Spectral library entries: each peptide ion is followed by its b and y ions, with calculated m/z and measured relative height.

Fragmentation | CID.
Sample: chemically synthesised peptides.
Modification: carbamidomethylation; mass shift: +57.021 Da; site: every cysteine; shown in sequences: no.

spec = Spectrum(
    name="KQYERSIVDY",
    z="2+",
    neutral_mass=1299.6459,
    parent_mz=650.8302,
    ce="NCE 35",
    m_z=[182.081,257.161,297.108,353.188,396.177,420.224,441.222,453.246,502.780,509.261,549.267,560.293,586.783,596.293,705.368,752.394,792.400,881.436,905.484,1004.552,1044.500,1119.579,1172.558],
    intensity=[0.01,0.01,0.06,0.01,0.02,0.01,0.01,0.07,0.31,0.01,0.01,1.00,0.02,0.01,0.02,0.04,0.01,0.04,0.08,0.07,0.20,0.01,0.18],
    ann=["y1","b2","y2","b5++","y3","b3","y7++","b7++","b8++","y4","b4","b9++","y9++","y5","b5","y6","b6","y7","b7","b8","y8","b9","y9"]
)

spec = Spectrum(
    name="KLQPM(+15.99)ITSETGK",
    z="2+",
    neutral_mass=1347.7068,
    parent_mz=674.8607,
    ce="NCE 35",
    m_z=[204.134,242.186,305.182,364.212,368.198,370.245,414.736,434.225,441.715,458.252,467.298,490.242,521.257,522.773,554.271,573.297,601.808,610.813,614.333,622.304,727.417,735.388,828.465,882.424,915.497,979.477,1044.539,1107.535,1145.587,1202.609,1220.619],
    intensity=[0.02,0.07,0.14,0.01,0.01,0.18,0.01,0.02,0.03,0.02,0.01,0.15,0.09,0.03,0.02,0.01,0.01,0.02,0.02,0.19,0.05,0.06,0.03,0.02,0.43,1.00,0.15,0.10,0.06,0.05,0.17],
    ann=["y2","b2","y3","b6++","y7++","b3","b7++","y4","y8++","b8++","b4","y9++","y5","b9++","y10++","b10++","b11++","y11++","b5","y6","b6","y7","b7","y8","b8","y9","b9","y10","b10","b11","y11"]
)

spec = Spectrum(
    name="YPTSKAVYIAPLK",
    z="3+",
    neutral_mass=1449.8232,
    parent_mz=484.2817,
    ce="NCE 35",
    m_z=[147.113,179.128,214.647,260.197,261.123,271.189,289.153,324.671,352.721,357.250,362.171,374.205,402.255,428.287,437.773,449.203,455.737,501.821,512.279,541.371,545.337,547.798,577.298,595.861,596.324,644.387,648.335,652.866,704.434,747.404,803.503,874.540,910.467,1002.635,1023.551,1089.667,1094.588,1191.641],
    intensity=[0.02,0.01,0.01,0.01,0.17,0.01,0.01,0.02,0.11,0.11,0.02,0.09,0.03,0.22,0.02,0.02,0.12,0.01,0.05,0.23,0.10,0.02,0.07,0.71,0.69,1.00,0.03,0.03,0.20,0.09,0.02,0.02,0.02,0.01,0.01,0.01,0.01,0.01],
    ann=["y1","y3++","y4++","y2","b2","y5++","b5++","b6++","y6++","y3","b3","b7++","y7++","y4","y8++","b4","b8++","y9++","b9++","y5","y10++","b10++","b5","y11++","b11++","y12++","b6","b12++","y6","b7","y7","y8","b8","y9","b9","y10","b10","b11"]
)

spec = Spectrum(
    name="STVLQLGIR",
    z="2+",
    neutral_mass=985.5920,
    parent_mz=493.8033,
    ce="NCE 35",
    m_z=[175.119,189.087,288.155,288.203,293.687,345.224,350.229,399.763,401.239,450.287,458.309,529.298,586.367,642.382,699.404,699.451,798.520,812.488,899.567],
    intensity=[0.08,0.09,0.50,0.50,0.02,0.70,0.03,0.31,0.36,0.04,0.52,0.17,0.73,0.32,1.00,1.00,0.42,0.10,0.01],
    ann=["y1","b2","b3","y2","y5++","y3","y6++","y7++","b4","y8++","y4","b5","y5","b6","b7","y6","y7","b8","y8"]
)

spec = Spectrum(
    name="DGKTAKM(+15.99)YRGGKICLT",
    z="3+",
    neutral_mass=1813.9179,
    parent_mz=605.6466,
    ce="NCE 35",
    m_z=[173.056,233.150,237.121,301.151,301.169,317.683,346.194,393.180,402.198,456.218,473.235,506.264,534.269,534.287,591.290,601.330,607.805,634.359,655.338,671.852,691.381,707.371,711.880,748.366,748.402,757.895,791.895,821.942,848.437,904.503,911.429,1067.530,1067.567,1124.552,1181.573,1214.602,1342.697],
    intensity=[0.01,0.02,0.01,0.05,0.05,0.01,0.01,0.04,0.06,0.02,0.07,0.12,0.11,0.11,0.15,0.01,0.01,0.02,0.14,0.19,0.02,0.37,0.29,0.12,0.12,1.00,0.10,0.02,0.05,0.01,0.01,0.01,0.01,0.01,0.01,0.01,0.01],
    ann=["b2","y2","b5++","b3","b6++","y5++","y6++","y3","b4","b8++","b5","y4","b9++","y9++","b11++","b6","y10++","y5","b12++","y11++","y6","y12++","b13++","b7","y7","y13++","b14++","y14++","b15++","y8","b8","b9","y9","b10","b11","y10","y11"]
)

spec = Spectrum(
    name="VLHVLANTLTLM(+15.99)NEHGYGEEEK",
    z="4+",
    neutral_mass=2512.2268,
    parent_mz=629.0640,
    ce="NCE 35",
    m_z=[203.103,213.160,225.147,267.624,276.155,296.135,317.208,350.219,374.229,405.198,424.753,449.287,474.707,481.295,484.542,518.224,531.819,534.241,539.228,555.919,562.371,568.303,587.310,588.361,589.602,591.262,596.249,633.408,641.665,661.879,669.767,703.686,718.900,726.309,746.700,747.451,783.421,789.714,805.393,811.347,833.375,848.499,851.951,880.462,940.920,948.406,961.583,961.993,976.439,990.504,1055.025,1062.631,1077.448,1082.515,1119.547,1338.527,1436.793],
    intensity=[0.01,0.06,0.06,0.01,0.08,0.01,0.01,0.06,0.04,0.02,0.35,0.05,0.08,0.57,0.18,0.45,0.24,0.05,0.06,0.14,0.16,0.02,0.05,0.08,0.06,0.04,0.14,0.05,0.02,0.04,0.54,0.02,0.03,1.00,0.02,0.17,0.04,0.02,0.02,0.05,0.45,0.40,0.02,0.01,0.01,0.02,0.07,0.07,0.01,0.01,0.01,0.01,0.01,0.01,0.01,0.01,0.01],
    ann=["y3++","b2","b4++","y4++","y2","y5++","b6++","b3","b7++","y3","b8++","b4","y8++","b9++","y12+++","y13+++","b10++","y4","y9++","y14+++","b5","b15+++","b16+++","b11++","y15+++","y5","y10++","b6","b17+++","b12++","y11++","b19+++","b13++","y12++","b20+++","b7","b14++","b21+++","y21+++","y7","y14++","b8","b15++","b16++","y16++","y8","b9","b17++","y17++","b18++","b19++","b10","y9","y19++","b20++","y11","b13"]
)

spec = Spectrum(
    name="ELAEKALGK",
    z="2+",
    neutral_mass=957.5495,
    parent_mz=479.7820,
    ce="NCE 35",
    m_z=[147.113,204.134,243.134,314.171,317.218,323.200,358.719,388.255,406.729,415.261,443.214,516.350,571.309,642.346,645.393,716.430,755.430,812.451,829.514],
    intensity=[0.04,0.21,0.17,0.06,0.12,0.02,0.53,0.30,0.02,0.65,0.07,0.40,0.03,0.03,0.33,1.00,0.09,0.12,0.02],
    ann=["y1","y2","b2","b3","y3","y6++","y7++","y4","b8++","y8++","b4","y5","b5","b6","y6","y7","b7","b8","y8"]
)

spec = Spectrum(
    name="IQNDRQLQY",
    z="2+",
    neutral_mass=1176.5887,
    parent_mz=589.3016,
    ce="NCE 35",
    m_z=[182.081,242.150,310.140,354.195,356.193,378.193,411.709,423.224,434.735,468.730,471.220,498.765,532.760,551.282,627.321,707.383,755.379,822.410,868.464,936.453,996.522],
    intensity=[0.02,0.08,0.08,0.01,0.01,0.02,0.01,0.01,0.08,0.01,0.02,1.00,0.03,0.02,0.04,0.02,0.11,0.01,0.27,0.17,0.03],
    ann=["y1","b2","y2","y5++","b3","b6++","y6++","y3","b7++","y7++","b4","b8++","y8++","y4","b5","y5","b6","y6","b7","y7","b8"]
)